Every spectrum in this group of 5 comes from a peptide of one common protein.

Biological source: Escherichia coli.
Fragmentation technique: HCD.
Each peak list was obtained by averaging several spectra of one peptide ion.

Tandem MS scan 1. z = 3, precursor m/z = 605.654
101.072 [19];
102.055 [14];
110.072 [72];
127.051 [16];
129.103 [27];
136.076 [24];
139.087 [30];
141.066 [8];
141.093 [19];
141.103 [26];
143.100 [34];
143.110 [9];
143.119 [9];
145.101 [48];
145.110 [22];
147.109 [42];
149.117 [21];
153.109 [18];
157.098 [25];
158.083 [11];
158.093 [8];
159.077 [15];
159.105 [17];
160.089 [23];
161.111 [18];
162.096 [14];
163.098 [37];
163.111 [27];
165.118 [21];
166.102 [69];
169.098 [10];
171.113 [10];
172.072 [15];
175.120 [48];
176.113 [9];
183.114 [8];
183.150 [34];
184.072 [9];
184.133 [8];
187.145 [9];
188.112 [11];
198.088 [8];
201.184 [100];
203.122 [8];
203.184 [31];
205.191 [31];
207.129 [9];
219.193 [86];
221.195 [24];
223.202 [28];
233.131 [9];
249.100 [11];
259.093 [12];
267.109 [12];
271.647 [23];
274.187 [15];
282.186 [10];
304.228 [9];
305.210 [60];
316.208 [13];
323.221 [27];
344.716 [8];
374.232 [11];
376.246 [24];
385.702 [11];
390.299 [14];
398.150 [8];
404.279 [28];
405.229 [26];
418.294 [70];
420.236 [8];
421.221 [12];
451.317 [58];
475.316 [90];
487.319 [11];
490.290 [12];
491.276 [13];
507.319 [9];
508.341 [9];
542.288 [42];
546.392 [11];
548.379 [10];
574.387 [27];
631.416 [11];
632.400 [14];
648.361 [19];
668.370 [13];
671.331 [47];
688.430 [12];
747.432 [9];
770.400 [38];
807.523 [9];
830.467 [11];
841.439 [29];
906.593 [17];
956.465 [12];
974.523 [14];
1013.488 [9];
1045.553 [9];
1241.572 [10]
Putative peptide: [+304.2054]-IGVGGGGGN[+0.9840]AVEHMVR (high, 99%)
Matched peaks:
* 475.316 = b2
* 110.072 = H immonium
* 418.294 = b1
* 305.210 = whole tag
* 175.120 = y1
* 671.331 = y5
* 542.288 = y4
* 770.400 = y6
* 841.439 = y7
* 574.387 = b3
* 405.229 = y3
* 271.647 = y4²⁺
* 274.187 = y2
* 172.072 = internal-GGG
* 102.055 = E immonium
* 974.523 = b9
* 390.299 = a1
* 956.465 = y8
* 688.430 = b5
* 421.221 = y7²⁺
* 546.392 = a3
* 631.416 = b4
* 385.702 = y6²⁺
* 1241.572 = y13
* 1013.488 = y9
* 1045.553 = b10
* 398.150 = internal-EHM
* 158.093 = y1-NH3

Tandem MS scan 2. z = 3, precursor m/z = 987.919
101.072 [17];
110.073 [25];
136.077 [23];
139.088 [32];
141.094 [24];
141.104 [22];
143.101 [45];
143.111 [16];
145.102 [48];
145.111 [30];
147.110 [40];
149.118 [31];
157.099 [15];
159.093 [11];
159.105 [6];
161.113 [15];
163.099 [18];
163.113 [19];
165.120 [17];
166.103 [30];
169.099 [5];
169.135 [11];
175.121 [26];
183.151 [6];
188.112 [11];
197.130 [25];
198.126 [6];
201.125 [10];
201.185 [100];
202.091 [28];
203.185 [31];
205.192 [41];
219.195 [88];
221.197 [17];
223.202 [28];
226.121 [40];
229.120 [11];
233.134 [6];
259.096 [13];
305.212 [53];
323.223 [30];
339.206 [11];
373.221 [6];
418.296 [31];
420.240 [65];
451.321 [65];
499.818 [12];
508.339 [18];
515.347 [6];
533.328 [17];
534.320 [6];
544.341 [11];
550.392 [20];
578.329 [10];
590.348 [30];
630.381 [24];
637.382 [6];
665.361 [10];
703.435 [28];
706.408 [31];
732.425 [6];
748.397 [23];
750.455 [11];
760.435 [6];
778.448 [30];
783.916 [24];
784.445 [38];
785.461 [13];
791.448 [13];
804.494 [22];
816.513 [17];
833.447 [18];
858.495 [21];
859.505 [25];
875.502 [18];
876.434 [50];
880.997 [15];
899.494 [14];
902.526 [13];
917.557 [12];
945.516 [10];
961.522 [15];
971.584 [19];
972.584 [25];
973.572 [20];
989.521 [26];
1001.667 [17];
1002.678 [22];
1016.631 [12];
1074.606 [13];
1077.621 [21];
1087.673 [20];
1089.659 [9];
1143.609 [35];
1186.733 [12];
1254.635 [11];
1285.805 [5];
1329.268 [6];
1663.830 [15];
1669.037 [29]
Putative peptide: [+304.2054]-DLGILTVAVVTK[+304.2054]PFN[+0.9840]FEGK[+304.2054] (high, 99%)
Matched peaks:
* 451.321 = y1
* 420.240 = b1
* 305.212 = whole tag
* 784.445 = y4
* 1143.609 = y7
* 590.348 = b3
* 703.435 = b4
* 973.572 = y12²⁺
* 1087.673 = b8
* 508.339 = y2
* 816.513 = b5
* 533.328 = b2
* 899.494 = y5
* 785.461 = y4 13C
* 917.557 = b6
* 1016.631 = b7
* 1186.733 = b9
* 1089.659 = b15²⁺
* 637.382 = y3
* 1285.805 = b10

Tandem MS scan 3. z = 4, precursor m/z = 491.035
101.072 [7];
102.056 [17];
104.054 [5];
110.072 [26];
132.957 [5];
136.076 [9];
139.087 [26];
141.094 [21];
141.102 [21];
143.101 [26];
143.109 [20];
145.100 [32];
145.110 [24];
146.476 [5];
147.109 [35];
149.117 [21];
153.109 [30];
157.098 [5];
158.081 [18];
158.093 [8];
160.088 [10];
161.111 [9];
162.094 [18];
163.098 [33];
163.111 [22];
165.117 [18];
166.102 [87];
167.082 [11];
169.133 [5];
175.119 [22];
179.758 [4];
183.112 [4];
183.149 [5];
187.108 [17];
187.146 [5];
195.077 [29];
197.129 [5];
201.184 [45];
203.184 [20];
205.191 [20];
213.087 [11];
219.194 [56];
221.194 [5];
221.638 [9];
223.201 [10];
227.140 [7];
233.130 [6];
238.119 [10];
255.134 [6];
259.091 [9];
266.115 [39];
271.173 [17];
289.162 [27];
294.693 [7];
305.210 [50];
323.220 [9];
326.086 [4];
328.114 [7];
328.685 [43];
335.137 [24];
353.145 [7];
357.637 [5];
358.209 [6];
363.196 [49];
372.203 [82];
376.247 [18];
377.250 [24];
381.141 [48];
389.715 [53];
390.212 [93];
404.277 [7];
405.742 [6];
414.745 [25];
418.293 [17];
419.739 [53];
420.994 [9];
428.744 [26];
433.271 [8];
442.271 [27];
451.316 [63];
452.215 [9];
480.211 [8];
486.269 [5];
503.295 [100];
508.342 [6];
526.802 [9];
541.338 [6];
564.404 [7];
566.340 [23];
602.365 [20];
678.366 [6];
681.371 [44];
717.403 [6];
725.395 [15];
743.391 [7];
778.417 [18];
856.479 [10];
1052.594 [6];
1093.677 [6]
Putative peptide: [+304.2054]-HVDSLITIPN[+0.9840]DK[+304.2054] (high, 99%)
Matched peaks:
* 372.203 = b4²⁺
* 451.316 = y1
* 389.715 = y4²⁺
* 419.739 = b5-H2O²⁺
* 305.210 = whole tag
* 363.196 = b4-H2O²⁺
* 681.371 = y3
* 328.685 = b3²⁺
* 442.271 = b1
* 428.744 = b5²⁺
* 110.072 = H immonium
* 566.340 = y2
* 778.417 = y4
* 271.173 = b2²⁺
* 856.479 = b5
* 221.638 = b1²⁺
* 526.802 = b7-H2O²⁺
* 328.114 = internal-PN[+0.9840]D
* 743.391 = b4
* 1052.594 = b7-H2O
* 541.338 = b2

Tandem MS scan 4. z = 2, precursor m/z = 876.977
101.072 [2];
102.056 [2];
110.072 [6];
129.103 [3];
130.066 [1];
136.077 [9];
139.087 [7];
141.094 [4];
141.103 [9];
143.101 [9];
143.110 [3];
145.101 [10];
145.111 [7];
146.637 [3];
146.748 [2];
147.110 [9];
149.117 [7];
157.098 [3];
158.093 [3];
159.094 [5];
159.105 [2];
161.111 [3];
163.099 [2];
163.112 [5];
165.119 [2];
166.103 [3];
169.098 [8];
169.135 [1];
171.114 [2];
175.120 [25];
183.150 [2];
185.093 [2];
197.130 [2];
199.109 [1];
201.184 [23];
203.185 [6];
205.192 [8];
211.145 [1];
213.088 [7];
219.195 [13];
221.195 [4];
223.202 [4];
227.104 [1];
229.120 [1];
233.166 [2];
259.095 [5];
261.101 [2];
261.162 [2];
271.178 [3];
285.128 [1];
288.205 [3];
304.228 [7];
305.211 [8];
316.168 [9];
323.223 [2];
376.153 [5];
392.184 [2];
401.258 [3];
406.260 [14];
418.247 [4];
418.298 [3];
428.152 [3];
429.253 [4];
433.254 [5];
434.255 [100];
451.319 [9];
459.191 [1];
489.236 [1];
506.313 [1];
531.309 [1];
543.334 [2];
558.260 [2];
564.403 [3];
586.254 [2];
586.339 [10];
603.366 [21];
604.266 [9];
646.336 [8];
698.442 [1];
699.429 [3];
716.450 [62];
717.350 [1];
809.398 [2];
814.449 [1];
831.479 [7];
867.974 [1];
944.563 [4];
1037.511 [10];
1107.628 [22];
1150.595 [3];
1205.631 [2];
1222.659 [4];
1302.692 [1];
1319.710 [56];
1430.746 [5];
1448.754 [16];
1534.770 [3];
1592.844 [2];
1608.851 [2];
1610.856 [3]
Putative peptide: [+304.2054]-EPDYLDIPAFLR (high, 99%)
Matched peaks:
* 434.255 = b1
* 716.450 = y6
* 1319.710 = y11
* 175.120 = y1
* 1107.628 = y9
* 603.366 = y5
* 406.260 = a1
* 1037.511 = b6
* 586.339 = y5-NH3
* 604.266 = internal-PDYLD
* 136.077 = Y immonium
* 316.168 = internal-PAF
* 141.103 = internal-PA-CO
* 305.211 = whole tag
* 169.098 = internal-PA
* 646.336 = b3
* 831.479 = y7
* 213.088 = internal-PD
* 376.153 = internal-PDY
* 429.253 = internal-IPAF
* 944.563 = y8
* 1222.659 = y10
* 418.247 = y3-NH3
* 158.093 = y1-NH3
* 1150.595 = b7
* 271.178 = y2-NH3
* 699.429 = y6-NH3
* 288.205 = y2
* 233.166 = internal-FL-CO
* 392.184 = internal-DYL
* 809.398 = b4
* 102.056 = E immonium
* 261.162 = internal-FL
* 1205.631 = y10-NH3
* 185.093 = internal-PD-CO
* 183.150 = internal-IP-CO
* 506.313 = y4
* 717.350 = internal-PDYLDI
* 1302.692 = y11-NH3
* 814.449 = y7-NH3
* 531.309 = b2
* 211.145 = internal-IP
* 867.974 = p-H2O²⁺
* 489.236 = internal-PDYL
* 229.120 = internal-LD

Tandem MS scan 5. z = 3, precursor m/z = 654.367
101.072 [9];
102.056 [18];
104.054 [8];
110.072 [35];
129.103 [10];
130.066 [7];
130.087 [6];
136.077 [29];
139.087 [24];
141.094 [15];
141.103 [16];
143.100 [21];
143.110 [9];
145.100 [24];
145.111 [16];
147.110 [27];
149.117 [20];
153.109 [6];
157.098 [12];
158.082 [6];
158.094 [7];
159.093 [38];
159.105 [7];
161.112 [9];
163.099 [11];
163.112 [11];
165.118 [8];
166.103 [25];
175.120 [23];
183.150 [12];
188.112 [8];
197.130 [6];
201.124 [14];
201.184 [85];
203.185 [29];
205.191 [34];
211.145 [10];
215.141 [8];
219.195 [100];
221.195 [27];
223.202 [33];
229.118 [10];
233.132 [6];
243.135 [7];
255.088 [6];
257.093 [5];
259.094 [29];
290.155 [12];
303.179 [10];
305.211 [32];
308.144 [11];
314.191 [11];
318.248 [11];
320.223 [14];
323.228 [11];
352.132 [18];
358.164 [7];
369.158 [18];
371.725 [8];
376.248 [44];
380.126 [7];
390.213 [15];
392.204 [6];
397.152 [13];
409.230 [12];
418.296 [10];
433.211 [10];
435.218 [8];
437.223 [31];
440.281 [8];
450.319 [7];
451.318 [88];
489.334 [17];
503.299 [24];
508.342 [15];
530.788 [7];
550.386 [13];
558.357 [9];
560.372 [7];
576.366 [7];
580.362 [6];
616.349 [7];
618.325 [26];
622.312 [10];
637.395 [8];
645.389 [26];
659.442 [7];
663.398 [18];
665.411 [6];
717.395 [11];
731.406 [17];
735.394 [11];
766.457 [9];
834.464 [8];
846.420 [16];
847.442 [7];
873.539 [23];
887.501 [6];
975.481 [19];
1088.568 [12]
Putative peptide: [+304.2054]-AISSPLLEDIDLSGAR (high, 99%)
Matched peaks:
* 376.248 = b1
* 305.211 = whole tag
* 618.325 = y6
* 645.389 = b4-H2O
* 503.299 = y5
* 175.120 = y1
* 873.539 = b6
* 975.481 = y9
* 663.398 = b4
* 102.056 = E immonium
* 489.334 = b2
* 731.406 = y7
* 846.420 = y8
* 390.213 = y4
* 1088.568 = y10
* 303.179 = y3
* 558.357 = b3-H2O
* 576.366 = b3
* 158.094 = y1-NH3

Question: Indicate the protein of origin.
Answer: Cell division protein FtsZ (ftsZ, P0A9A6).

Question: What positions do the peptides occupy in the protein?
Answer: IGVGGGGGNAVEHMVR (16-31), DLGILTVAVVTKPFNFEGK (122-140), HVDSLITIPNDK (156-167), AISSPLLEDIDLSGAR (243-258), EPDYLDIPAFLR (368-379).

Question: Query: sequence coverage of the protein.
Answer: They account for 75 of the protein's 383 residues (20%).